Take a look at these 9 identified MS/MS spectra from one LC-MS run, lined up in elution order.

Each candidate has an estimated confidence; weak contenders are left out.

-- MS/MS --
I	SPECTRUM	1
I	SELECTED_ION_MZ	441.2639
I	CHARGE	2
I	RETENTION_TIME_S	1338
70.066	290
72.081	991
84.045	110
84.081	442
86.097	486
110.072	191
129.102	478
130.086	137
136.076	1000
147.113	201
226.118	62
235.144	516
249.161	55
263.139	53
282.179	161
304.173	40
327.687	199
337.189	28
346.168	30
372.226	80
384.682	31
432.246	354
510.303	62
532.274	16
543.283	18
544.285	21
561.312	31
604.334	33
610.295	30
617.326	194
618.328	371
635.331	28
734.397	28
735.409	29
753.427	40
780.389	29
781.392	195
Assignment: KGGPGLPQK
Confidence: fairly high
Chemical formula: C39H68N12O11; Monoisotopic mass: 880.5131 Da; Residues the ladder does not order: G2-L6, P7-Q8
Ion assignments:
m/z 147.11: y1 +K
m/z 372.23: y3 +PQ
m/z 753.43: y8
m/z 510.30: b6
m/z 735.41: b8 +PQ
m/z 129.10: y1-H2O
m/z 130.09: y1-NH3
m/z 226.12: b3-NH3
m/z 70.07: imm P
m/z 84.05: imm Q-NH3
m/z 84.08: imm K-NH3
m/z 86.10: imm L/I

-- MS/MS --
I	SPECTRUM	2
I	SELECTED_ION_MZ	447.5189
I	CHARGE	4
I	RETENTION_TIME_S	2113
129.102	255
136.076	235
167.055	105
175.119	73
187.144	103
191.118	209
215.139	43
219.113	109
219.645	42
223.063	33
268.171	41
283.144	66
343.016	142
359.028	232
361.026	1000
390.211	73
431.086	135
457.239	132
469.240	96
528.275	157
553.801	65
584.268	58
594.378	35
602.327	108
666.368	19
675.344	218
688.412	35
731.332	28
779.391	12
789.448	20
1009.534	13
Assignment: KTLLKPPGYTGNLTRK
Confidence: fairly high
Chemical formula: C81H139N23O22; Monoisotopic mass: 1786.0465 Da; Residues the ladder does not order: K1-L4, G8-Y9, G11-K16
Ion assignments:
m/z 688.41: y6
m/z 789.45: y7 +T
m/z 1009.53: y9 +GY
m/z 553.80: y10(2+) +P
m/z 602.33: y11(2+) +P
m/z 666.37: y12(2+) +K
m/z 129.10: y1-H2O
m/z 136.08: imm Y

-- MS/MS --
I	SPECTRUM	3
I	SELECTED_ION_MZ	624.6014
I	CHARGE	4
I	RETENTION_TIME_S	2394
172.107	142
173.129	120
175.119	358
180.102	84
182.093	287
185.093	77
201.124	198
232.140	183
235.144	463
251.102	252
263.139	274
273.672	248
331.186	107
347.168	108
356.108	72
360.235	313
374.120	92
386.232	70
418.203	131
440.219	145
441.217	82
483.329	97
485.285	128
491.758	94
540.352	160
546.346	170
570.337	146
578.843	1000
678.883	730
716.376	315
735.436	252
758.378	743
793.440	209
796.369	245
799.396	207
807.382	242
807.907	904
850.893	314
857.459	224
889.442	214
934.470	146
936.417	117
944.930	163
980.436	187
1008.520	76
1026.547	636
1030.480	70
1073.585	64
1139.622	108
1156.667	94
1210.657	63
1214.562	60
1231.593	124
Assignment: KLQLGIEEDLAEPSKSQTRKPK
Confidence: fairly high
Chemical formula: C108H187N31O36; Monoisotopic mass: 2494.3755 Da; Residues the ladder does not order: K1-L4, I6-E7, E8-D9, P13-K22
Ion assignments:
m/z 1156.67: y10
m/z 578.84: y10(2+)
m/z 386.23: y10(3+)
m/z 678.88: y12(2+) +AE
m/z 735.44: y13(2+) +L
m/z 857.46: y15(2+) +ED
m/z 483.33: b4
m/z 540.35: b5 +G
m/z 1026.55: b9
m/z 1139.62: b10 +L
m/z 1210.66: b11 +A
m/z 570.34: y10-NH3(2+)
m/z 1008.52: b9-H2O
m/z 356.11: int(EED-H2O)
m/z 374.12: int(EED)

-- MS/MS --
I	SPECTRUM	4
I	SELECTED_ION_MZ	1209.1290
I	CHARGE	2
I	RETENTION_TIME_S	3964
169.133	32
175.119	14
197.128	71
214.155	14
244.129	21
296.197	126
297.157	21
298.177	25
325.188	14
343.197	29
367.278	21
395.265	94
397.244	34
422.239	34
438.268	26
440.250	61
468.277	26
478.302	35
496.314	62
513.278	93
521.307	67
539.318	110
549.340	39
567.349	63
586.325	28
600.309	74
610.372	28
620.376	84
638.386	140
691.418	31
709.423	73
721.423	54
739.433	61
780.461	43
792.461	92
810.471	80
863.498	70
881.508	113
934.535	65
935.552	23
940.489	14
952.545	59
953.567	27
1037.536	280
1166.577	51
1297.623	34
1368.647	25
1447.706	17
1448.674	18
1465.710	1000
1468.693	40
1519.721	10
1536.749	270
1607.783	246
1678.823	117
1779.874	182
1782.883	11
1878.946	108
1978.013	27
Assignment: AATPVVVTAAAPAMEPGPSVSPGPSR
Confidence: high
Chemical formula: C105H173N29O34S; Monoisotopic mass: 2416.2420 Da; Residues the ladder does not order: A1-T3, P4-V5, G17-V20, P22-S25
Ion assignments:
m/z 175.12: y1 +R
m/z 513.28: y5
m/z 600.31: y6 +S
m/z 940.49: y10
m/z 1037.54: y11 +P
m/z 1166.58: y12 +E
m/z 1297.62: y13 +M
m/z 1368.65: y14 +A
m/z 1465.71: y15 +P
m/z 1536.75: y16 +A
m/z 1607.78: y17 +A
m/z 1678.82: y18 +A
m/z 1779.87: y19 +T
m/z 1878.95: y20 +V
m/z 1978.01: y21 +V
m/z 244.13: b3 +AAT
m/z 440.25: b5 +PV
m/z 539.32: b6 +V
m/z 638.39: b7 +V
m/z 739.43: b8 +T
m/z 810.47: b9 +A
m/z 881.51: b10 +A
m/z 952.55: b11 +A
m/z 1447.71: y15-H2O
m/z 1448.67: y15-NH3
m/z 1519.72: y16-NH3
m/z 422.24: b5-H2O
m/z 521.31: b6-H2O
m/z 620.38: b7-H2O
m/z 721.42: b8-H2O
m/z 792.46: b9-H2O
m/z 863.50: b10-H2O
m/z 934.54: b11-H2O
m/z 169.13: int(PV-CO)
m/z 197.13: int(PV)
m/z 296.20: int(PVV)
m/z 298.18: int(TPV)
m/z 343.20: int(VTAA)
m/z 395.27: int(PVVV)
m/z 397.24: int(TPVV)
m/z 496.31: int(PVVVT)
m/z 567.35: int(PVVVTA)

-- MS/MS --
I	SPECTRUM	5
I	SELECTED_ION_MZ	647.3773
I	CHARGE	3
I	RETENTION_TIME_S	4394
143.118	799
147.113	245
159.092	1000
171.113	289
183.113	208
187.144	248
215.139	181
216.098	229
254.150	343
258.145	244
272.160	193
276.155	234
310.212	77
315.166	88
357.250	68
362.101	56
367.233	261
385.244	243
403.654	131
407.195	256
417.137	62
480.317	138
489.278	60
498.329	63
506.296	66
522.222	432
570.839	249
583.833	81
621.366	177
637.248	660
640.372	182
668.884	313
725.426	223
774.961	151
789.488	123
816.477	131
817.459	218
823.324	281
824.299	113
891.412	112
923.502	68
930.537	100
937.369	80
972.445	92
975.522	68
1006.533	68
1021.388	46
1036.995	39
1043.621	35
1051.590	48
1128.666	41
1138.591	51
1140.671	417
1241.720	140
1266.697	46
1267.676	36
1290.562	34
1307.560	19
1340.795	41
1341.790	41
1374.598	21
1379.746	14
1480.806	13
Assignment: LSALSQVTPLLTNIEKGR
Confidence: high
Chemical formula: C85H150N24O27; Monoisotopic mass: 1939.1102 Da; Residues the ladder does not order: L1-A3, S5-Q6, T12-I14, E15-R18
Ion assignments:
m/z 489.28: y4
m/z 817.46: y7 +TNI
m/z 930.54: y8 +L
m/z 1043.62: y9 +L
m/z 1140.67: y10 +P
m/z 570.84: y10(2+)
m/z 1241.72: y11 +T
m/z 621.37: y11(2+)
m/z 1340.80: y12 +V
m/z 272.16: b3 +LSA
m/z 385.24: b4 +L
m/z 183.11: b2-H2O
m/z 254.15: b3-H2O
m/z 367.23: b4-H2O
m/z 357.25: a4
m/z 315.17: int(SQV)
m/z 1341.79: y12 M+1

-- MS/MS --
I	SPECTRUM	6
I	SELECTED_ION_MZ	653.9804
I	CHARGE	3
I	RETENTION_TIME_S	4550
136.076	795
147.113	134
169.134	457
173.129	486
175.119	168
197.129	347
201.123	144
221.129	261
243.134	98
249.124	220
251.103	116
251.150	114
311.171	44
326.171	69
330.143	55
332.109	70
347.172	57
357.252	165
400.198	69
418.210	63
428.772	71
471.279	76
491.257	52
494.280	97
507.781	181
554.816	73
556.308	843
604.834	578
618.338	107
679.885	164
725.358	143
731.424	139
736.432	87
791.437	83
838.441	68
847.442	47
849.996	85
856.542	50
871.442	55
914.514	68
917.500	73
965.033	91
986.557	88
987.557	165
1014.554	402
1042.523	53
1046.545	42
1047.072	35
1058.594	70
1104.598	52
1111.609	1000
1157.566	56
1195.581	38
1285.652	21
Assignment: MSPLDMKDGFLSFQTSR
Confidence: fairly high
Chemical formula: C85H134N22O27S2; Monoisotopic mass: 1958.9230 Da; Residues the ladder does not order: M1-M6, G9-F10, S12-F13, Q14-S16
Ion assignments:
m/z 175.12: y1 +R
m/z 491.26: y4 +QTS
m/z 725.36: y6 +SF
m/z 838.44: y7 +L
m/z 1042.52: y9 +GF
m/z 1157.57: y10 +D
m/z 1285.65: y11 +K

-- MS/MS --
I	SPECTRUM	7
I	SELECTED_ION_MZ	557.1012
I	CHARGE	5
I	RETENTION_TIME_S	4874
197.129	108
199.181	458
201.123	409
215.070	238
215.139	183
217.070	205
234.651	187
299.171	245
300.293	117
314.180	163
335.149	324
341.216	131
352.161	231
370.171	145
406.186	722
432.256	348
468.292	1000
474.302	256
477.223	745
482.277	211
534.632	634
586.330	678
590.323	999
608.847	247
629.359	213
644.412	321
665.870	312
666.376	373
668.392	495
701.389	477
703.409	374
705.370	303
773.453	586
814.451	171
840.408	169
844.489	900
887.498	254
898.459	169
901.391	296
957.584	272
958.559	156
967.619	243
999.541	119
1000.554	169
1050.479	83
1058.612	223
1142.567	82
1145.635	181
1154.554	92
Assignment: GGPSAGDVEAIKNAIANASTLAEVERLK
Confidence: fairly high
Chemical formula: C118H201N35O42; Monoisotopic mass: 2780.4668 Da; Residues the ladder does not order: G1-A5, G6-I15, V24-K28
Ion assignments:
m/z 644.41: y5
m/z 773.45: y6 +E
m/z 844.49: y7 +A
m/z 957.58: y8 +L
m/z 1058.61: y9 +T
m/z 1145.64: y10 +S
m/z 608.85: y11(2+) +A
m/z 665.87: y12(2+) +N
m/z 701.39: y13(2+) +A
m/z 370.17: b5
m/z 352.16: b5-H2O
m/z 299.17: int(NAI)
m/z 314.18: int(KNA)
m/z 666.38: y12(2+) M+1

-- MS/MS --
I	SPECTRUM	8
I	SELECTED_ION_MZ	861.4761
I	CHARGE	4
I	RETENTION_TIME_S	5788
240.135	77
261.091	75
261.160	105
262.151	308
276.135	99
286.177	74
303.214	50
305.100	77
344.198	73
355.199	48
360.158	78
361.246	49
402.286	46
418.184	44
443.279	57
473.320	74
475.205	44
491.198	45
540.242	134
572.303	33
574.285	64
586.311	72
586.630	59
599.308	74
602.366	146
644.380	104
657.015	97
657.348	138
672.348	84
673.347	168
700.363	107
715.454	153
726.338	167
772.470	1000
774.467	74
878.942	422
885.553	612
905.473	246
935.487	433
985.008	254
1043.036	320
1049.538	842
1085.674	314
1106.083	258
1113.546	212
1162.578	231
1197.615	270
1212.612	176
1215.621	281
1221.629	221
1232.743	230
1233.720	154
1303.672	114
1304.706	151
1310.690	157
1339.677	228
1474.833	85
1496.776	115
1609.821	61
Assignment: VLSEKDVDPVRTTSNDIVEIFTVLGIEAVRK
Confidence: fairly high
Chemical formula: C152H256N40O50; Monoisotopic mass: 3441.8719 Da; Residues the ladder does not order: V1-D6, V7-D16, T22-V23, R30-K31
Ion assignments:
m/z 303.21: y2 +RK
m/z 402.29: y3 +V
m/z 473.32: y4 +A
m/z 602.37: y5 +E
m/z 715.45: y6 +I
m/z 772.47: y7 +G
m/z 885.55: y8 +L
m/z 443.28: y8(2+)
m/z 1085.67: y10 +TV
m/z 1232.74: y11 +F
m/z 672.35: b6
m/z 878.94: b16(2+)
m/z 935.49: b17(2+) +I
m/z 985.01: b18(2+) +V
m/z 657.02: b18(3+)
m/z 1049.54: b19(2+) +E
m/z 1106.08: b20(2+) +I
m/z 261.16: int(IF)
m/z 657.35: b18(3+) M+1
Looks chimeric with: VKESQTPASSPTFFQAELWIKELTSVYDSR, 4+, precursor 861.94. Ions: y2 262.15, y4 540.24, b5 572.30, y10 1197.62, y12 1496.78

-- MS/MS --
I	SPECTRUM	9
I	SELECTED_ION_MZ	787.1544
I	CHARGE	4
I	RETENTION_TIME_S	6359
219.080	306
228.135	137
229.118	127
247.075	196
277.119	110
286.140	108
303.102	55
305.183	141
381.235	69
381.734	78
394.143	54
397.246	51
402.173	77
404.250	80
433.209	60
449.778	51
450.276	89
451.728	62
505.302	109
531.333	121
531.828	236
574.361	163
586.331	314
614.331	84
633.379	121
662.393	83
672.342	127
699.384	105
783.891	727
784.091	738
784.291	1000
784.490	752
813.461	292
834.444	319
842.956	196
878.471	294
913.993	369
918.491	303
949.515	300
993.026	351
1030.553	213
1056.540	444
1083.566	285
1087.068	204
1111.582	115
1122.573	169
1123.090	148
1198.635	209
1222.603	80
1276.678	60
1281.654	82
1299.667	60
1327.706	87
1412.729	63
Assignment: PSVLGSMMVASTSAAASLQEALENAGRLIDR
Confidence: fairly high
Chemical formula: C131H225N39O46S2; Monoisotopic mass: 3144.5907 Da; Residues the ladder does not order: P1-L4, G5-M7, M8-A10, S11-T12, S17-R31
Ion assignments:
m/z 842.96: y15(2+)
m/z 878.47: y16(2+) +A
m/z 913.99: y17(2+) +A
m/z 949.52: y18(2+) +A
m/z 993.03: y19(2+) +S
m/z 1087.07: y21(2+) +ST
m/z 397.25: b4
m/z 672.34: b7 +GSM
m/z 834.44: y15-NH3(2+)

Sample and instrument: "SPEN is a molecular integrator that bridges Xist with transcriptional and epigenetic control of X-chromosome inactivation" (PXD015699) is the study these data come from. The material is from Mus musculus. The study asks how the Xist-binding protein SPEN mediates gene silencing during X-chromosome loss of activity in mouse embryos and embryonic stem cells. Proteomics after GFP-trap pull-down from nuclear extracts was used to identify protein partners of SPEN's SPOC domain. Conditions of this sample: material: nuclear extract; extract: GFP-trap immunoprecipitate. Protein digestion was performed with trypsin. For these measurements the instrument was Q Exactive HF-X and fragmentation was done by HCD.